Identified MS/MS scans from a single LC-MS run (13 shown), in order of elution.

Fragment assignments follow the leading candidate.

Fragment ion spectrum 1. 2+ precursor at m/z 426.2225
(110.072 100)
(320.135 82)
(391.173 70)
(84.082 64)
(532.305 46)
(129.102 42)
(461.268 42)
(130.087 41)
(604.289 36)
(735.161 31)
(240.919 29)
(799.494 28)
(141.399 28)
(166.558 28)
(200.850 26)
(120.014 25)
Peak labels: 461.268 -> y4; 532.305 -> y5; 320.135 -> b3; 391.173 -> b4; 604.289 -> b6; 129.102 -> y1-H2O; 130.087 -> y1-NH3; 84.082 -> Imm-K-NH3; 110.072 -> Imm-H
Top hit: [Gln->pyro-Glu]-QAHAVNTK (confidence 90%)
Bond coverage: 3 of 7

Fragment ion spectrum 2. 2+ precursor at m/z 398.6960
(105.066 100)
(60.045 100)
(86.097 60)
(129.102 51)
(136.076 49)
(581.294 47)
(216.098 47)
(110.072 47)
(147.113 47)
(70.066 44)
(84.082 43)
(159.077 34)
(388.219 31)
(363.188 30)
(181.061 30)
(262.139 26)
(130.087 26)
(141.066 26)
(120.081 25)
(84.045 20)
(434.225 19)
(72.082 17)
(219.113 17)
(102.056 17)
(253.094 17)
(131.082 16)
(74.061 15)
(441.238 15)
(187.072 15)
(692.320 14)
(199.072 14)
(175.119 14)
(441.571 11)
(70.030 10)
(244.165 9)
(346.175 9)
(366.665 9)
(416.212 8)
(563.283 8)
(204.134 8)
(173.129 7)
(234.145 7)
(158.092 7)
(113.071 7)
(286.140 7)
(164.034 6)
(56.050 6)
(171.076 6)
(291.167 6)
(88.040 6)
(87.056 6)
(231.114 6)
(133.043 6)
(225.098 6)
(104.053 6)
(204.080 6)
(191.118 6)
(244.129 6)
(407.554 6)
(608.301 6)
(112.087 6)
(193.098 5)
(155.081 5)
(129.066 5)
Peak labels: 147.113 -> y1; 262.139 -> y2; 363.188 -> y3; 434.225 -> y4; 581.294 -> y5; 216.098 -> b2; 129.102 -> y1-H2O; 130.087 -> y1-NH3; 244.129 -> y2-H2O; 416.212 -> y4-H2O; 563.283 -> y5-H2O; 692.320 -> y6-NH3; 346.175 -> y6-H2O(2+); 199.072 -> b2-NH3; 60.045 -> a1; 74.061 -> Imm-T; 84.045 -> Imm-Q-NH3; 84.082 -> Imm-K-NH3; 88.040 -> Imm-D; 120.081 -> Imm-F
Top hit: SQFATDK (confidence 99%)
Bond coverage: 5 of 6

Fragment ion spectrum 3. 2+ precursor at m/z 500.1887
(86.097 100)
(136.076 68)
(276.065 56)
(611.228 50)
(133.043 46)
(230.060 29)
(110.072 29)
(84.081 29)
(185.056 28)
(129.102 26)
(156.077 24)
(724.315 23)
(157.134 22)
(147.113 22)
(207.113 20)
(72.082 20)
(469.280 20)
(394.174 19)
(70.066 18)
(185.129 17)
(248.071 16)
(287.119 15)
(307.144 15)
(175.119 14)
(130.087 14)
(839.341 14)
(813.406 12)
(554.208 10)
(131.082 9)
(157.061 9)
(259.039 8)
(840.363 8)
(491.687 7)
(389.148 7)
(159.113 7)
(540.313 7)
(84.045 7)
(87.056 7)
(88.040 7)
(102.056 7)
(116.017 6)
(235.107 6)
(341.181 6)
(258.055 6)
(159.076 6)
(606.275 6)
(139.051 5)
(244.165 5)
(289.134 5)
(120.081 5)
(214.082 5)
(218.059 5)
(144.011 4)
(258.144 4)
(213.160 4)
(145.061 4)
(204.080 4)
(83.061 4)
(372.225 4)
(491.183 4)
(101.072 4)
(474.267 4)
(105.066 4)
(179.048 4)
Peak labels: 147.113 -> y1; 307.144 -> y2; 394.174 -> y3; 554.208 -> y4; 611.228 -> y5; 724.315 -> y6; 839.341 -> y7; 276.065 -> b2; 389.148 -> b3; 129.102 -> y1-H2O; 130.087 -> y1-NH3; 289.134 -> y2-H2O; 258.055 -> b2-H2O; 133.043 -> a1; 248.071 -> a2; 491.183 -> p-H2O(2+); 218.059 -> int GC[Carbamidomethyl]; 84.081 -> Imm-K-NH3; 86.097 -> Imm-L/I; 88.040 -> Imm-D
Top hit: C[Carbamidomethyl]DIGC[Carbamidomethyl]SC[Carbamidomethyl]K (confidence 99%)
Bond coverage: 7 of 7
Further peaks fit a co-eluting peptide: LASGEAPPQK [z=2] - 185.129 -> b2; 372.225 -> y3; 469.280 -> y4; 540.313 -> y5; 813.406 -> y8

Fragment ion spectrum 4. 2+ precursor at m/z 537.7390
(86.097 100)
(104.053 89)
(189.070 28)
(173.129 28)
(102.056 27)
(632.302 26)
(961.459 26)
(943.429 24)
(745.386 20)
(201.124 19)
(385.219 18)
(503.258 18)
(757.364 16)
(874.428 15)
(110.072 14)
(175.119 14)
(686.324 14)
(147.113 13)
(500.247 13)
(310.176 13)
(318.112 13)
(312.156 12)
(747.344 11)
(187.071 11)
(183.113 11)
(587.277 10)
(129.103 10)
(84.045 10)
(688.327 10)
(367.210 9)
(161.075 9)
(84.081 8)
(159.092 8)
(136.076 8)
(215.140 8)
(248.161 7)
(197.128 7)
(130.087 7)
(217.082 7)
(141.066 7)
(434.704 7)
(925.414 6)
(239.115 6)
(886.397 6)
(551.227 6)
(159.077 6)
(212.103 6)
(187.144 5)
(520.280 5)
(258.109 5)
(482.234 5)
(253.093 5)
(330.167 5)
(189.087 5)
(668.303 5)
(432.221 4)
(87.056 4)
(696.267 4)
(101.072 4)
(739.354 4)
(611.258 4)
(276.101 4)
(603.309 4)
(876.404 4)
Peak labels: 147.113 -> y1; 248.161 -> y2; 385.219 -> y3; 500.247 -> y4; 686.324 -> y5; 757.364 -> y6; 943.429 -> y8; 189.070 -> b2; 318.112 -> b3; 129.103 -> y1-H2O; 130.087 -> y1-NH3; 367.210 -> y3-H2O; 482.234 -> y4-H2O; 739.354 -> y6-H2O; 434.704 -> y7-H2O(2+); 925.414 -> y8-H2O; 161.075 -> a2; 258.109 -> int GEA; 84.045 -> Imm-E-H2O; 84.081 -> Imm-K-NH3; 102.056 -> Imm-E; 104.053 -> Imm-M; 110.072 -> Imm-H; 159.092 -> Imm-W
Top hit: MGEAWDHTK (confidence 99%)
Bond coverage: 8 of 8
Further peaks fit a co-eluting peptide: ISEIEAQER [z=2] - 175.119 -> y1; 201.124 -> b2; 330.167 -> b3; 432.221 -> y3; 503.258 -> y4; 632.302 -> y5; 745.386 -> y6; 874.428 -> y7; 961.459 -> y8

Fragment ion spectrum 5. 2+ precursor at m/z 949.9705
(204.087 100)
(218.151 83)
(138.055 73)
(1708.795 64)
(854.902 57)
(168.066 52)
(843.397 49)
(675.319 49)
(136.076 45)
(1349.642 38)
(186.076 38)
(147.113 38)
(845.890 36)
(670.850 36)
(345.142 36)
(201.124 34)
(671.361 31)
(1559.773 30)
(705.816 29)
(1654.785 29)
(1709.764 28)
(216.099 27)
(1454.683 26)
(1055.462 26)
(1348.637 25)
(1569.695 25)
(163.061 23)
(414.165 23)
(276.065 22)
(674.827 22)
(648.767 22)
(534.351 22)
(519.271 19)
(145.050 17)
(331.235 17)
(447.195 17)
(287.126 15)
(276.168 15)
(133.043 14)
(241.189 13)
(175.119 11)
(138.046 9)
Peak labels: 147.113 -> y1; 218.151 -> y2; 331.235 -> y3; 670.850 -> y13(2+); 216.099 -> b3; 345.142 -> b4; 843.397 -> b9; 705.816 -> b14(2+); 201.124 -> y2-NH3; 414.165 -> int SYY; 136.076 -> Imm-Y
Top hit: SGAEVDAGRPGSYYASIAK (confidence 90%)
Bond coverage: 8 of 18

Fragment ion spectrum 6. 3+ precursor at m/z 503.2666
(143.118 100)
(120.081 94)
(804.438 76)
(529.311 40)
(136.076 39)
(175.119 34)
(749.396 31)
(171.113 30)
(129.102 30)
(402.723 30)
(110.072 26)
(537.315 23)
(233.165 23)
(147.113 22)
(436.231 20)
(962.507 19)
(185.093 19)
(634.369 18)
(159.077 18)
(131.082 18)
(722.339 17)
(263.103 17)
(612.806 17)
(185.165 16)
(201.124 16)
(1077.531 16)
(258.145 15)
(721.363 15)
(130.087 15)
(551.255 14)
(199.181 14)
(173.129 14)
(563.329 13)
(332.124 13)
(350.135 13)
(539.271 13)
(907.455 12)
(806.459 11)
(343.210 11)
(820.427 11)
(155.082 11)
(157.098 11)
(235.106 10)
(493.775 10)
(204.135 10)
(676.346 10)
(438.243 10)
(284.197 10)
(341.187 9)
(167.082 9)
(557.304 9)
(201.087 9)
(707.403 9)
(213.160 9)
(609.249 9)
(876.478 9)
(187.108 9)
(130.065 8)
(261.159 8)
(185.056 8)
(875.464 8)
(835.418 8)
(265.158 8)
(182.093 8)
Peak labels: 147.113 -> y1; 204.135 -> y2; 804.438 -> y7; 402.723 -> y7(2+); 438.243 -> y8(2+); 962.507 -> y9; 1077.531 -> y10; 539.271 -> y10(2+); 612.806 -> y11(2+); 171.113 -> b2; 284.197 -> b3; 129.102 -> y1-H2O; 130.087 -> y1-NH3; 187.108 -> y2-NH3; 143.118 -> a2; 131.082 -> int SA-CO; 157.098 -> int PS-CO; 159.077 -> int SA; 167.082 -> int PS-H2O; 185.093 -> int PS; 233.165 -> int IF-CO; 235.106 -> int FD-CO; 261.159 -> int IF; 263.103 -> int FD; 332.124 -> int FDS-H2O; 350.135 -> int FDS; 120.081 -> Imm-F; 136.076 -> Imm-Y
Top hit: GIIFDSAPSRPYGK (confidence 90%)
Bond coverage: 8 of 13

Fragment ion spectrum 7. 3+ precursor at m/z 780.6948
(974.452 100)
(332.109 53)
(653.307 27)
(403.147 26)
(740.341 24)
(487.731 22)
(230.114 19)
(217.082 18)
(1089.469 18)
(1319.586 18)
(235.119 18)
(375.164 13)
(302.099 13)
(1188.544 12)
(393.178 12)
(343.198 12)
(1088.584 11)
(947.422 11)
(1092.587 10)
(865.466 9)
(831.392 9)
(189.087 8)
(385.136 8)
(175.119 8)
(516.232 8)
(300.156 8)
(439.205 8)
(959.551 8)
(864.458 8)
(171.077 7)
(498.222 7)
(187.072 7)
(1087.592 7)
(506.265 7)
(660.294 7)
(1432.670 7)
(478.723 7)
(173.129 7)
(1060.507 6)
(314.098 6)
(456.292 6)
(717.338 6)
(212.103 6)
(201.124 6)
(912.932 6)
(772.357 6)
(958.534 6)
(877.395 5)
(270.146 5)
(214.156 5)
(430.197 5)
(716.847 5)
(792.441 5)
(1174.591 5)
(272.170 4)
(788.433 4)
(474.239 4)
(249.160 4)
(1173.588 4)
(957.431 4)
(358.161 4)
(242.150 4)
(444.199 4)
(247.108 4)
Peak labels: 175.119 -> y1; 235.119 -> y3(2+); 653.307 -> y5; 740.341 -> y6; 877.395 -> y7; 439.205 -> y7(2+); 974.452 -> y8; 487.731 -> y8(2+); 1089.469 -> y9; 1188.544 -> y10; 1319.586 -> y11; 660.294 -> y11(2+); 1432.670 -> y12; 716.847 -> y12(2+); 831.392 -> y14(2+); 912.932 -> y15(2+); 217.082 -> b2; 332.109 -> b3; 403.147 -> b4; 516.232 -> b5; 430.197 -> y7-H2O(2+); 957.431 -> y8-NH3; 478.723 -> y8-H2O(2+); 772.357 -> y13-NH3(2+); 314.098 -> b3-H2O; 385.136 -> b4-H2O; 498.222 -> b5-H2O; 189.087 -> a2; 187.072 -> int DA; 212.103 -> int TQ-H2O; 214.156 -> int QI-CO; 230.114 -> int TQ; 242.150 -> int QI; 300.156 -> int DAL; 302.099 -> int DDA; 343.198 -> int TQI; 375.164 -> int YTQ-H2O; 393.178 -> int YTQ; 474.239 -> int TQIM; 506.265 -> int LYTQ
Top hit: TDDALYTQIMVDPHSPSMYR (confidence 99%)
Bond coverage: 15 of 19

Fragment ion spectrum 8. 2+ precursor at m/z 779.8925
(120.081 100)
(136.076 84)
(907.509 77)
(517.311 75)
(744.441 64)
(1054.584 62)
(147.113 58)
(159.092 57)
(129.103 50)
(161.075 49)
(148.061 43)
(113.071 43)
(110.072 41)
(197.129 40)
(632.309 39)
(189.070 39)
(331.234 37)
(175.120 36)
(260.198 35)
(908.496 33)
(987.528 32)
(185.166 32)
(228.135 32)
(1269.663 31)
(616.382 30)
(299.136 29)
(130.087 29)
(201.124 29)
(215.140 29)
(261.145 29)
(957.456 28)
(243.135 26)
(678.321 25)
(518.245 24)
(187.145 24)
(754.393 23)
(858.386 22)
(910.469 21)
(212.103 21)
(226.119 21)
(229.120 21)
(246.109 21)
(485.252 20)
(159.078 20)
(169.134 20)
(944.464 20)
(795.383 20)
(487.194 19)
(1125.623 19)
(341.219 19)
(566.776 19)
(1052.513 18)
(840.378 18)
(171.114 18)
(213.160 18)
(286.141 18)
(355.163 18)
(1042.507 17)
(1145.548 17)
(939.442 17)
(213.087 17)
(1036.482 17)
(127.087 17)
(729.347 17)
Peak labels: 147.113 -> y1; 260.198 -> y2; 331.234 -> y3; 517.311 -> y4; 616.382 -> y5; 744.441 -> y7; 907.509 -> y8; 1054.584 -> y9; 1269.663 -> y12; 189.070 -> b2; 129.103 -> y1-H2O; 130.087 -> y1-NH3; 487.194 -> b6-H2O; 161.075 -> a2; 159.078 -> int TG; 171.114 -> int AV; 228.135 -> int GAV; 246.109 -> int TGS; 120.081 -> Imm-F; 136.076 -> Imm-Y; 159.092 -> Imm-W
Top hit: GMTGSAFYGAVWALK (confidence 99%)
Bond coverage: 10 of 14

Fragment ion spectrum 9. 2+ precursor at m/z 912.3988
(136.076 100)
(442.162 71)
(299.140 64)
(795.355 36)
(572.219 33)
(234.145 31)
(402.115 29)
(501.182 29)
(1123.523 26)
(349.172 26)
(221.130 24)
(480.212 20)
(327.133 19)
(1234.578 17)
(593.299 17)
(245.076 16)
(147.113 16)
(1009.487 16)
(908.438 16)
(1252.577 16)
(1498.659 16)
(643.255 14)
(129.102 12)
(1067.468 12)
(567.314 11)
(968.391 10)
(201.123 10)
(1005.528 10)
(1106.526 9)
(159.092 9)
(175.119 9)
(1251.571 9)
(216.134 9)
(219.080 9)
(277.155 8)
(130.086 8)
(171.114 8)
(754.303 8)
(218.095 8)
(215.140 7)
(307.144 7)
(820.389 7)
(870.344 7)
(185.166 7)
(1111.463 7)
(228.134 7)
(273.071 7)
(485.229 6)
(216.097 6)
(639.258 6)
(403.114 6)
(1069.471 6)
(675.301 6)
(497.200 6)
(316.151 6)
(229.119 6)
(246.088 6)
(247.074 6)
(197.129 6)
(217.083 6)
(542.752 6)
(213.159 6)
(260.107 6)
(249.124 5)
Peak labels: 147.113 -> y1; 234.145 -> y2; 349.172 -> y3; 480.212 -> y4; 593.299 -> y5; 795.355 -> y7; 908.438 -> y8; 1009.487 -> y9; 1123.523 -> y10; 327.133 -> b2; 442.162 -> b3; 129.102 -> y1-H2O; 130.086 -> y1-NH3; 216.134 -> y2-H2O; 299.140 -> a2; 197.129 -> int TI-H2O; 201.123 -> int IS; 215.140 -> int TI; 216.097 -> int NT; 219.080 -> int DM-CO; 229.119 -> int DI; 247.074 -> int DM; 260.107 -> int MQ; 316.151 -> int ISD; 136.076 -> Imm-Y
Top hit: YYDMQNTISDIMDSK (confidence 99%)
Bond coverage: 11 of 14

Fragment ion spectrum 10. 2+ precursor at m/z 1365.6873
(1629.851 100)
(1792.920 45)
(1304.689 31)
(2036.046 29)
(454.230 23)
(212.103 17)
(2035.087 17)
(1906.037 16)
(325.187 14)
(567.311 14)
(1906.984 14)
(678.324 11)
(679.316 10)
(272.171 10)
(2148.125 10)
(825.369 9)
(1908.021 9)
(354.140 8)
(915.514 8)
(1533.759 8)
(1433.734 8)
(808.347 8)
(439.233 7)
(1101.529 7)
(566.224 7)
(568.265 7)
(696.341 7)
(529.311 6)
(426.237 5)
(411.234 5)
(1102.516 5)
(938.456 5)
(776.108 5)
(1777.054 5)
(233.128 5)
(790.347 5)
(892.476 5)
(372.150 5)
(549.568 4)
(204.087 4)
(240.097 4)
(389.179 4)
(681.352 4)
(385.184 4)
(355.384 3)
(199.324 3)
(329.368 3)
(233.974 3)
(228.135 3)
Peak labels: 272.171 -> y2; 529.311 -> y5; 915.514 -> y9; 1304.689 -> y12; 1433.734 -> y13; 1629.851 -> y15; 1792.920 -> y16; 2148.125 -> y19; 372.150 -> b3; 696.341 -> b6; 825.369 -> b7; 938.456 -> b8; 1101.529 -> b9; 240.097 -> b2-H2O; 354.140 -> b3-H2O; 566.224 -> b5-NH3; 678.324 -> b6-H2O; 679.316 -> b6-NH3; 808.347 -> b7-NH3; 212.103 -> int NP; 228.135 -> int NI; 325.187 -> int PNI; 439.233 -> int NPNI; 454.230 -> int PNIE; 567.311 -> int PNIEI
Top hit: EQNPNIEIYPVEPYESSVLSGLPR (confidence 90%)
Bond coverage: 11 of 23

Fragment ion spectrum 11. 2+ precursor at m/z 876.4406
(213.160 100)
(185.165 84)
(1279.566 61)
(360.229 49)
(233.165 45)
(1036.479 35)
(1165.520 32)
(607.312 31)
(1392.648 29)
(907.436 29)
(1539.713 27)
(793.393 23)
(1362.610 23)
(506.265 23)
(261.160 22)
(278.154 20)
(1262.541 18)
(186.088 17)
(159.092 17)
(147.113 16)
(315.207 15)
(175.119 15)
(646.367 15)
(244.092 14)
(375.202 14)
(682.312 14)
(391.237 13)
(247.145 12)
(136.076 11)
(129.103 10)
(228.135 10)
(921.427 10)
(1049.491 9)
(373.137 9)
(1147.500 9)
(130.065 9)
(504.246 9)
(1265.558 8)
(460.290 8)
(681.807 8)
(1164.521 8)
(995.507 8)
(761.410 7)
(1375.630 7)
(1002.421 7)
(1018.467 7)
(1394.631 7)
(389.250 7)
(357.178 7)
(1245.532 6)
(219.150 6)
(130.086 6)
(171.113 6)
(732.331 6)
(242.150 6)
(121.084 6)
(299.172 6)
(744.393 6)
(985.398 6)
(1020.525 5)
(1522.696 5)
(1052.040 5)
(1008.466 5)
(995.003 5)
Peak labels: 147.113 -> y1; 278.154 -> y2; 391.237 -> y3; 506.265 -> y4; 607.312 -> y5; 793.393 -> y6; 907.436 -> y7; 1036.479 -> y8; 1165.520 -> y9; 1279.566 -> y10; 1392.648 -> y11; 1539.713 -> y12; 213.160 -> b2; 360.229 -> b3; 129.103 -> y1-H2O; 130.086 -> y1-NH3; 1018.467 -> y8-H2O; 1147.500 -> y9-H2O; 1262.541 -> y10-NH3; 1375.630 -> y11-NH3; 1522.696 -> y12-NH3; 185.165 -> a2; 219.150 -> int VF-CO; 228.135 -> int LN; 233.165 -> int FL-CO; 244.092 -> int NE; 247.145 -> int VF; 261.160 -> int FL; 357.178 -> int LNE; 373.137 -> int NEE; 375.202 -> int FLN; 504.246 -> int FLNE; 159.092 -> Imm-W
Top hit: LVFLNEENWTDLMK (confidence 99%)
Bond coverage: 12 of 13
Further peaks fit a co-eluting peptide: GQLQFDMWGVTPTDQC[Carbamidomethyl]DWATLR [z=3] - 175.119 -> y1; 186.088 -> b2; 299.172 -> b3; 389.250 -> y3; 460.290 -> y4; 646.367 -> y5; 921.427 -> y7; 1049.491 -> y8; 1265.558 -> y10; 1362.610 -> y11

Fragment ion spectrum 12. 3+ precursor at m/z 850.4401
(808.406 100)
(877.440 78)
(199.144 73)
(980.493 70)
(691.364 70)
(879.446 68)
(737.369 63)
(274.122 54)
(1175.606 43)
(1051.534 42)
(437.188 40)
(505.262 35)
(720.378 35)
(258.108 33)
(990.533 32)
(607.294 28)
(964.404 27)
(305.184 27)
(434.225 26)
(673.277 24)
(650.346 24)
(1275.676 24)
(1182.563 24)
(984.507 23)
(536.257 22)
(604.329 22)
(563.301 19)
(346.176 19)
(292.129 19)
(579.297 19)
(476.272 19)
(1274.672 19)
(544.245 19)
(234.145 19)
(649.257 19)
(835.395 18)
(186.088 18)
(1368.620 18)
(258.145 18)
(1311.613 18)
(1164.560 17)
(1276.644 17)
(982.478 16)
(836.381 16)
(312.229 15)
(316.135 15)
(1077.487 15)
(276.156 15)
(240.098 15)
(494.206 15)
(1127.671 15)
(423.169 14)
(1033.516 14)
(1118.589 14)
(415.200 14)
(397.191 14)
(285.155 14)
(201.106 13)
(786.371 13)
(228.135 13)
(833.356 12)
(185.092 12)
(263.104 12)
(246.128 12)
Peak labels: 234.145 -> y2; 305.184 -> y3; 434.225 -> y4; 505.262 -> y5; 604.329 -> y6; 691.364 -> y7; 877.440 -> y8; 990.533 -> y9; 1118.589 -> y10; 1175.606 -> y11; 1274.672 -> y12; 199.144 -> b2; 312.229 -> b3; 984.507 -> b9; 579.297 -> y11-H2O(2+); 258.145 -> int SVA; 285.155 -> int QVG; 316.135 -> int PMS; 415.200 -> int PMSV; 544.245 -> int PMSVE; 1275.676 -> y12 13C
Top hit: VVLPMSVEEYQVGQLWSVAEASK (confidence 99%)
Bond coverage: 14 of 22
Further peaks fit a co-eluting peptide: LC[Carbamidomethyl]YVALDFEQEMATAASSSSLEK [z=3] - 274.122 -> b2; 276.156 -> y2; 437.188 -> b3; 476.272 -> y4; 536.257 -> b4; 563.301 -> y5; 607.294 -> b5; 720.378 -> b6; 737.369 -> y7; 808.406 -> y8; 879.446 -> y9; 980.493 -> y10; 982.478 -> b8; 1051.534 -> y11; 1182.563 -> y12; 1311.613 -> y13; 1368.620 -> b11

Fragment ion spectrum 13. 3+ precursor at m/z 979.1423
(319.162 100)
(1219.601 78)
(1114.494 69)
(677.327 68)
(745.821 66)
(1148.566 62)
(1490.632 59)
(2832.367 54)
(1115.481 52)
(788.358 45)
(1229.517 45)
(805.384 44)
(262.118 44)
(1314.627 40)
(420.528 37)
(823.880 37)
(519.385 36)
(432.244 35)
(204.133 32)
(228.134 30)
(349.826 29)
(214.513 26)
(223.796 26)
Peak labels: 204.133 -> y2; 319.162 -> y3; 432.244 -> y4; 677.327 -> y6; 805.384 -> y7; 1148.566 -> y10; 1219.601 -> y11; 262.118 -> b2; 1114.494 -> b9; 1490.632 -> b12; 745.821 -> b12(2+); 788.358 -> y7-NH3; 228.134 -> int IN
Top hit: FNFDHPDQINFDLLAETLQNMIDGK (confidence 90%)
Bond coverage: 10 of 24

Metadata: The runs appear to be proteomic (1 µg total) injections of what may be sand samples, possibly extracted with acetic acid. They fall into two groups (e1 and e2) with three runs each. Proteins were digested with trypsin. Fragment ions were generated by HCD.